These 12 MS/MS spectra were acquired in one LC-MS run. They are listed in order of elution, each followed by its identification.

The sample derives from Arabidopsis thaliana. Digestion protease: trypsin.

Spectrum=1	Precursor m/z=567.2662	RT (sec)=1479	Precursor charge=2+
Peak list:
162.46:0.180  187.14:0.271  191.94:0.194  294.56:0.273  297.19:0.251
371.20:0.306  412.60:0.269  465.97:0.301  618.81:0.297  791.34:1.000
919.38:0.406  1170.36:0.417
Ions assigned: 371.20 -> y3 +HSK, 791.34 -> y7, 919.38 -> y8 +Q, 187.14 -> a2
Rank 1: LTQGM(ox)SEHSK - high
Precursor error: -0.4 ppm
Bonds covered: 3 of 9
Observed mass: 1132.518 Da
Residues the ladder does not order: L1-T2, G4-E7, H8-K10

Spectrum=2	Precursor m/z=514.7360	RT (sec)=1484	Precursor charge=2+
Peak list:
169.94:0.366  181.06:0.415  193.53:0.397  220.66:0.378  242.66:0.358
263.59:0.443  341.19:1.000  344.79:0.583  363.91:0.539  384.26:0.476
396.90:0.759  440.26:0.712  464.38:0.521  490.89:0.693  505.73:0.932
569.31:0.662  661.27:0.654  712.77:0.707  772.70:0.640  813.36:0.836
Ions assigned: 341.19 -> y3 +GHK, 440.26 -> y4 +V, 569.31 -> y5 +E, 813.36 -> y7 +DE, 505.73 -> p-H2O++
Rank 1: QSDEEVGHK - very high
Precursor error: +0.4 ppm
Bonds covered: 4 of 8
Observed mass: 1027.457 Da
Residues the ladder does not order: Q1-S2, D3-E4, G7-K9

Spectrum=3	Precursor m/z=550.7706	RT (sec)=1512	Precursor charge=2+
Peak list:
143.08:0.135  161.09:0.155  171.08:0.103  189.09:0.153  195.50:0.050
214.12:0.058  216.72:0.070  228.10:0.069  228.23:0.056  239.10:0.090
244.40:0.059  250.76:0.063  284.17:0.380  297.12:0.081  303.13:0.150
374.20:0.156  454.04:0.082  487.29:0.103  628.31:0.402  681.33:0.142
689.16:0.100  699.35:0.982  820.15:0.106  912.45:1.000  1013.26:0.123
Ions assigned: 284.17 -> y2 +HK, 628.31 -> y5 +TQD, 699.35 -> y6 +A, 912.45 -> y9 +GGV, 189.09 -> b2 +ST, 303.13 -> b4 +GG, 681.33 -> y6-H2O, 171.08 -> b2-H2O, 228.10 -> b3-H2O, 161.09 -> a2, 214.12 -> internal GGV
Rank 1: STGGVATQDHK - very high
Precursor error: +0.8 ppm
Bonds covered: 5 of 10
Observed mass: 1099.527 Da
Residues the ladder does not order: S1-T2, T7-D9, H10-K11

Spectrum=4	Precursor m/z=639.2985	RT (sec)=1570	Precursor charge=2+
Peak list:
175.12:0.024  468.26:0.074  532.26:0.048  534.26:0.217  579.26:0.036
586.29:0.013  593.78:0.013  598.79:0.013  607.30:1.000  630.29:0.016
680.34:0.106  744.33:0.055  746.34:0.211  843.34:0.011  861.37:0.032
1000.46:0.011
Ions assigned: 175.12 -> y1 +R, 534.26 -> y5, 746.34 -> y7 +PD, 861.37 -> y8 +D, 532.26 -> b4, 744.33 -> b6 +PD, 468.26 -> b4-CH4SO, 680.34 -> b6-CH4SO, 607.30 -> p-CH4SO++, 630.29 -> p-H2O++
Rank 1: IM(ox)RDPDTGNSR - high
Precursor error: -0.4 ppm
Bonds covered: 4 of 10
Observed mass: 1276.582 Da
Residues the ladder does not order: I1-R3, P5-D6, T7-S10

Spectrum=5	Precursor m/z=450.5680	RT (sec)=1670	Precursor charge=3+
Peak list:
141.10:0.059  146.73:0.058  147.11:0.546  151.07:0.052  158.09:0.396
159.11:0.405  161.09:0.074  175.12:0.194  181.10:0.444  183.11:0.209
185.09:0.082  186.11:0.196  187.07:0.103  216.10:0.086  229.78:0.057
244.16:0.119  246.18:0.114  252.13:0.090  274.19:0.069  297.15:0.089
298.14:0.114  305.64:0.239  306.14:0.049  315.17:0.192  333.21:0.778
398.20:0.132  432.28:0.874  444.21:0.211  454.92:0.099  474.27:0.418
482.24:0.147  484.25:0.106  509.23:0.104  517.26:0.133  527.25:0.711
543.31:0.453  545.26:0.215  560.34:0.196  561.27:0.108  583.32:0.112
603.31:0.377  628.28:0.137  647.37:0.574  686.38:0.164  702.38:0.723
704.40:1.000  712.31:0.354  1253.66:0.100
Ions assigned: 147.11 -> y1 +K, 246.18 -> y2 +V, 333.21 -> y3 +S, 432.28 -> y4 +V, 560.34 -> y5 +Q, 647.37 -> y6 +S, 704.40 -> y7 +G, 315.17 -> b3 +KGE, 444.21 -> b4 +E, 545.26 -> b5 +T, 686.38 -> y7-H2O, 297.15 -> b3-H2O, 298.14 -> b3-NH3, 527.25 -> b5-H2O, 517.26 -> a5, 187.07 -> internal GE, 216.10 -> internal SQ
Rank 1: KGEETTGSQVSVK - very high
Precursor error: -0.9 ppm
Bonds covered: 10 of 12
Observed mass: 1348.682 Da
Residues the ladder does not order: K1-E3

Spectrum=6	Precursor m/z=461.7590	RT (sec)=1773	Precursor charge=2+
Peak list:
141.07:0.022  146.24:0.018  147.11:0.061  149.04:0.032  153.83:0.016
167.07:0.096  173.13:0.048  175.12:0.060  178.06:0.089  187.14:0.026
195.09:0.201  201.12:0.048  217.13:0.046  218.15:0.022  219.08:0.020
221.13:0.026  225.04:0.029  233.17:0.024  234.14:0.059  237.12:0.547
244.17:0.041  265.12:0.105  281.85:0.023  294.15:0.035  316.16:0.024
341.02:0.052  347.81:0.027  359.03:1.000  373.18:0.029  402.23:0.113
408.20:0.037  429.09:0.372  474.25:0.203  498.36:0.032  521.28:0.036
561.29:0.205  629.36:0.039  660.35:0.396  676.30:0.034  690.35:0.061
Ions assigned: 147.11 -> y1 +K, 234.14 -> y2 +S, 402.23 -> y4 +PA, 629.36 -> y6 +NL, 195.09 -> b2 +GH, 294.15 -> b3 +V, 408.20 -> b4 +N, 521.28 -> b5 +L
Rank 1: GHVNLPASK - high
Precursor error: +0.3 ppm
Bonds covered: 6 of 8
Observed mass: 921.503 Da
Residues the ladder does not order: G1-H2, P6-A7

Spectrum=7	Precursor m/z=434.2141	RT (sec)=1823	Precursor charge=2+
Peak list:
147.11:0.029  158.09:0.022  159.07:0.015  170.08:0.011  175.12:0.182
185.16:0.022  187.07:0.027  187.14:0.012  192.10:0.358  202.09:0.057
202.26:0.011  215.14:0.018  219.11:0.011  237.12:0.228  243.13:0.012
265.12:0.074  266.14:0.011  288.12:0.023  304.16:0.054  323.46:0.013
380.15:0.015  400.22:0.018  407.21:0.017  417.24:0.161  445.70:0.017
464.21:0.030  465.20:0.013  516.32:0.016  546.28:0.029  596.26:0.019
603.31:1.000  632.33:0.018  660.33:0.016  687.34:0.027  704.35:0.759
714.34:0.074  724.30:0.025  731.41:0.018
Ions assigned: 175.12 -> y1 +R, 304.16 -> y2 +E, 417.24 -> y3 +L, 546.28 -> y4 +E, 603.31 -> y5 +G, 704.35 -> y6 +T, 265.12 -> b2 +YT, 158.09 -> y1-NH3, 400.22 -> y3-NH3, 237.12 -> a2, 159.07 -> internal TG, 187.07 -> internal GE, 215.14 -> internal EL-CO, 243.13 -> internal EL, 288.12 -> internal TGE
Rank 1: YTGELER - very high
Precursor error: +0.3 ppm
Bonds covered: 6 of 6
Observed mass: 866.414 Da
Residues the ladder does not order: none

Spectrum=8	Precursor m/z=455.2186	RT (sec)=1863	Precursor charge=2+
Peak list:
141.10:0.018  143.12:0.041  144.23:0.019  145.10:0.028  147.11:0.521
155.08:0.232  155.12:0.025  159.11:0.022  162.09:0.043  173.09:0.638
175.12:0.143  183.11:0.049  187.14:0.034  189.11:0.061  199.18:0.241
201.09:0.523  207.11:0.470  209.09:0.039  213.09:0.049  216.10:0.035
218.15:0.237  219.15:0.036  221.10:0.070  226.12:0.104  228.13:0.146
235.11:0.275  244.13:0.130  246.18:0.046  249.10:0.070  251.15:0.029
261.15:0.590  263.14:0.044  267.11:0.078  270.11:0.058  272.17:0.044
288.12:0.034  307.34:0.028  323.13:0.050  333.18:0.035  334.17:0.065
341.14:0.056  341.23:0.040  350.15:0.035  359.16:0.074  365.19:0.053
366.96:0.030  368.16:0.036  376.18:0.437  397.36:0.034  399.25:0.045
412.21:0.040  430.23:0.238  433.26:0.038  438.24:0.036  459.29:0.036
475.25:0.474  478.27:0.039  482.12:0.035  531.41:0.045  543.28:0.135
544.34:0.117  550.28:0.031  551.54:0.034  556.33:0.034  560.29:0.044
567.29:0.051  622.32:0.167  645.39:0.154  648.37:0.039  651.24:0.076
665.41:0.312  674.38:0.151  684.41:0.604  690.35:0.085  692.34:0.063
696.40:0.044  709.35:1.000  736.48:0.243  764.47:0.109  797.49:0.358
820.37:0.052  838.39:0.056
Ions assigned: 147.11 -> y1 +K, 261.15 -> y2 +N, 376.18 -> y3 +D, 475.25 -> y4 +V, 622.32 -> y5 +F, 709.35 -> y6 +S, 838.39 -> y7 +E, 201.09 -> b2 +AE, 288.12 -> b3 +S, 244.13 -> y2-NH3, 359.16 -> y3-NH3, 820.37 -> y7-H2O, 270.11 -> b3-H2O, 173.09 -> a2, 207.11 -> internal SF-CO, 235.11 -> internal SF, 334.17 -> internal SFV
Rank 1: AESFVDNK - very high
Precursor error: -1.4 ppm
Bonds covered: 7 of 7
Observed mass: 908.423 Da
Residues the ladder does not order: none

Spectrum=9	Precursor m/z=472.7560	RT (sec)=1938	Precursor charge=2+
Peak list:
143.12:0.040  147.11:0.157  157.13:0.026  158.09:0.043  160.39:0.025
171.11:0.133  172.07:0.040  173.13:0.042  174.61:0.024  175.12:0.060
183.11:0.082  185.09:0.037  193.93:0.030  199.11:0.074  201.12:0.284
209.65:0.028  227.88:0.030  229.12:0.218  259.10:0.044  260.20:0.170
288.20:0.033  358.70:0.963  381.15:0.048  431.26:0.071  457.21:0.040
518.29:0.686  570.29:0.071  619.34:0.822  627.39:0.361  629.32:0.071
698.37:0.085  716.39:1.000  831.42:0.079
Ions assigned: 147.11 -> y1 +K, 260.20 -> y2 +L, 431.26 -> y4 +GN, 518.29 -> y5 +S, 619.34 -> y6 +T, 716.39 -> y7 +P, 358.70 -> y7++, 831.42 -> y8 +D, 229.12 -> b2 +LD, 698.37 -> y7-H2O, 201.12 -> a2, 171.11 -> internal PT-CO, 172.07 -> internal GN, 199.11 -> internal PT, 259.10 -> internal SGN, 457.21 -> internal PTSGN, 570.29 -> internal PTSGNL
Rank 1: LDPTSGNLK - very high
Precursor error: -0.0 ppm
Bonds covered: 7 of 8
Observed mass: 943.497 Da
Residues the ladder does not order: G6-N7

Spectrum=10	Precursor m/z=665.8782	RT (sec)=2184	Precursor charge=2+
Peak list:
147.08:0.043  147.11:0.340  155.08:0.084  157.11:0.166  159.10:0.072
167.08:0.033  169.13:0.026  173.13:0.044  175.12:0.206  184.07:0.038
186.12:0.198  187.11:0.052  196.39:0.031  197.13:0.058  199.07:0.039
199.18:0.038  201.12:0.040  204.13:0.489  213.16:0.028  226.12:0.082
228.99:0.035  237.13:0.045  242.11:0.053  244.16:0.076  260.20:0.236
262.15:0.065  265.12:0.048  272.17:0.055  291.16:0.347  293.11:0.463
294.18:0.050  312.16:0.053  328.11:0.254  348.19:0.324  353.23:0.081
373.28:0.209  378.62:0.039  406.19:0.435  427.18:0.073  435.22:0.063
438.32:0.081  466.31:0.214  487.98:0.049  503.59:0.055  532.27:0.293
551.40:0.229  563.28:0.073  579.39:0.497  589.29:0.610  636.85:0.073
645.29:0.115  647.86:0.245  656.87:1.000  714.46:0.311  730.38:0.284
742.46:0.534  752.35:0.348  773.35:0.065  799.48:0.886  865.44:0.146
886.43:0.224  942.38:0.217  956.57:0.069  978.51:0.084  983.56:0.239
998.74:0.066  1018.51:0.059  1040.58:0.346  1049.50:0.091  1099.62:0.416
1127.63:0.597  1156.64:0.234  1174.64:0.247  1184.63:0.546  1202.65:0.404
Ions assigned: 147.11 -> y1 +K, 204.13 -> y2 +G, 291.16 -> y3 +S, 348.19 -> y4 +G, 435.22 -> y5 +S, 532.27 -> y6 +P, 589.29 -> y7 +G, 752.35 -> y8 +Y, 865.44 -> y9 +L, 978.51 -> y10 +L, 1174.64 -> y12 +PV, 353.23 -> b3 +RPV, 466.31 -> b4 +L, 579.39 -> b5 +L, 742.46 -> b6 +Y, 799.48 -> b7 +G, 983.56 -> b9 +PS, 1040.58 -> b10 +G, 1127.63 -> b11 +S, 1184.63 -> b12 +G, 186.12 -> y2-H2O, 187.11 -> y2-NH3, 1156.64 -> y12-H2O, 237.13 -> b2-NH3, 438.32 -> a4, 551.40 -> a5, 714.46 -> a6, 1099.62 -> a11, 656.87 -> p-H2O++, 155.08 -> internal GP, 169.13 -> internal PV-CO, 197.13 -> internal PV, 213.16 -> internal VL, 242.11 -> internal GPS
Rank 1: RPVLLYGPSGSGK - very high
Precursor error: +1.0 ppm
Bonds covered: 11 of 12
Observed mass: 1329.742 Da
Residues the ladder does not order: P2-V3

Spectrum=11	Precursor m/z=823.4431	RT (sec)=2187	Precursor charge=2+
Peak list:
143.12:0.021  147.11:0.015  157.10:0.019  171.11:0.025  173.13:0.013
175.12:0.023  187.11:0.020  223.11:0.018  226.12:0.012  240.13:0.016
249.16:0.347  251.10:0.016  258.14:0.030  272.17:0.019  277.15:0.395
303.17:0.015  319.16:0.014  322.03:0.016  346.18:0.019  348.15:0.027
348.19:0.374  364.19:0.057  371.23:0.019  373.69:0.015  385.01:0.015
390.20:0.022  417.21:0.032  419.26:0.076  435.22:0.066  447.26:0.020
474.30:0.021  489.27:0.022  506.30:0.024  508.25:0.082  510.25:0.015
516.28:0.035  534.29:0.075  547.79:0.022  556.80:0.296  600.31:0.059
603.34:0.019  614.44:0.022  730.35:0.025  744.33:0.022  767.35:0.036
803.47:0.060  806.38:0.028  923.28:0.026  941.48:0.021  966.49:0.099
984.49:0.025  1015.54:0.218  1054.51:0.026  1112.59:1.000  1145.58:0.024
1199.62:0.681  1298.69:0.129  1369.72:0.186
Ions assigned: 147.11 -> y1 +K, 474.30 -> y4 +QAK, 603.34 -> y5 +E, 1015.54 -> y9, 1112.59 -> y10 +P, 556.80 -> y10++, 1199.62 -> y11 +S, 600.31 -> y11++, 1298.69 -> y12 +V, 1369.72 -> y13 +A, 277.15 -> b2 +YL, 348.19 -> b3 +A, 447.26 -> b4 +V, 534.29 -> b5 +S, 547.79 -> y10-H2O++, 516.28 -> b5-H2O, 249.16 -> a2, 419.26 -> a4, 506.30 -> a5, 143.12 -> internal AV-CO, 171.11 -> internal AV, 187.11 -> internal VS, 240.13 -> internal AVS-H2O, 258.14 -> internal AVS, 371.23 -> internal LAVS, 510.25 -> internal PPDTV
Rank 1: YLAVSPPDTVEQAKK - very high
Precursor error: -0.4 ppm
Bonds covered: 8 of 14
Observed mass: 1644.872 Da
Residues the ladder does not order: Y1-L2, P7-V10, Q12-K14

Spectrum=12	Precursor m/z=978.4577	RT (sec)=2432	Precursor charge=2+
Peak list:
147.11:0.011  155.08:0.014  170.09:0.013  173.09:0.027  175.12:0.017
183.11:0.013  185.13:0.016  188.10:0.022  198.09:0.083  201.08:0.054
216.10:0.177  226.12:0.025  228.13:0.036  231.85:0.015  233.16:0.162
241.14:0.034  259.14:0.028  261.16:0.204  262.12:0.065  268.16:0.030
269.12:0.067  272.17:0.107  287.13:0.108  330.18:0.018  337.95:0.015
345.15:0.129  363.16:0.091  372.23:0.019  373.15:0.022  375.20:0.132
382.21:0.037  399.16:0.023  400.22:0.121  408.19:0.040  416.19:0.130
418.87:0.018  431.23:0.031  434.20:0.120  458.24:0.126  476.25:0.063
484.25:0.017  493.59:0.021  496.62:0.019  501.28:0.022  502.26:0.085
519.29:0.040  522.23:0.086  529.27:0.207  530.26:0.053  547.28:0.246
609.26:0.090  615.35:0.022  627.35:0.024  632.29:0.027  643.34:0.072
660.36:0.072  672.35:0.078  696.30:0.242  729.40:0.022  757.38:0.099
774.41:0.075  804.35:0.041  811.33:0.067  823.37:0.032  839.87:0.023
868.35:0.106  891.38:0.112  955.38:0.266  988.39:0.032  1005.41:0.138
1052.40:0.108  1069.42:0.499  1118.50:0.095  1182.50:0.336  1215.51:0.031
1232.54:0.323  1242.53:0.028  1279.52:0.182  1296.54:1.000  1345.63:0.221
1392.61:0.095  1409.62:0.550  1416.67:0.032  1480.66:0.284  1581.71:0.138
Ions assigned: 147.11 -> y1 +K, 408.19 -> y3 +M(ox)N, 522.23 -> y4 +N, 609.26 -> y5 +S, 696.30 -> y6 +S, 811.33 -> y7 +D, 868.35 -> y8 +G, 955.38 -> y9 +S, 1069.42 -> y10 +N, 1182.50 -> y11 +L, 1296.54 -> y12 +N, 1409.62 -> y13 +I, 1480.66 -> y14 +A, 1581.71 -> y15 +T, 261.16 -> b2 +IF, 375.20 -> b3 +N, 476.25 -> b4 +T, 547.28 -> b5 +A, 660.36 -> b6 +I, 774.41 -> b7 +N, 804.35 -> y8-CH4SO, 891.38 -> y9-CH4SO, 1005.41 -> y10-CH4SO, 1052.40 -> y10-NH3, 1118.50 -> y11-CH4SO, 1232.54 -> y12-CH4SO, 1279.52 -> y12-NH3, 1345.63 -> y13-CH4SO, 1392.61 -> y13-NH3, 839.87 -> y16-NH3++, 458.24 -> b4-H2O, 529.27 -> b5-H2O, 530.26 -> b5-NH3, 643.34 -> b6-NH3, 757.38 -> b7-NH3, 1416.67 -> b14-H2O, 233.16 -> a2, 519.29 -> a5, 155.08 -> internal TA-H2O, 173.09 -> internal TA, 185.13 -> internal AI, 228.13 -> internal IN, 262.12 -> internal FN, 269.12 -> internal NTA-H2O, 287.13 -> internal NTA, 345.15 -> internal FNT-H2O, 363.16 -> internal FNT, 400.22 -> internal NTAI, 434.20 -> internal FNTA
Rank 1: IFNTAINLNSGDSSNM(ox)NK - very high
Precursor error: -2.4 ppm
Bonds covered: 15 of 17
Observed mass: 1954.901 Da
Residues the ladder does not order: I1-F2, M16-N17